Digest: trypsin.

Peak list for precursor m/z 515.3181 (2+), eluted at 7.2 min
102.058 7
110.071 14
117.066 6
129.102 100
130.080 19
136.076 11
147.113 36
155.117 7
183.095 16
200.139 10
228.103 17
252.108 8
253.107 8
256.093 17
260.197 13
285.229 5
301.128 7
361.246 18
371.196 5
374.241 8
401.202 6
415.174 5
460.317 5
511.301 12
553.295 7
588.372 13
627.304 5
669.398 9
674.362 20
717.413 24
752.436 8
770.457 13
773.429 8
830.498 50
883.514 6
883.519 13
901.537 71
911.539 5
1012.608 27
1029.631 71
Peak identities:
147.11 y1 +K
260.20 y2 +L
361.25 y3 +T
460.32 y4 +V
588.37 y5 +Q
717.41 y6 +E
830.50 y7 +L
901.54 y8 +A
200.14 b2 +KA
669.40 b6
883.52 b8 +TL
129.10 y1-H2O
553.30 b5-NH3
752.44 b7-H2O
285.23 a3
1029.63 precursor
371.20 internal LEQ
Leading candidate: KALEQVTLK
Confidence: near certain
Modifications: none; Formula: C46H84N12O14; Monoisotopic mass: 1028.6230 Da; Precursor mass error: -1.3 ppm; Bond coverage: 8 of 8; Observed mass: 1028.622 Da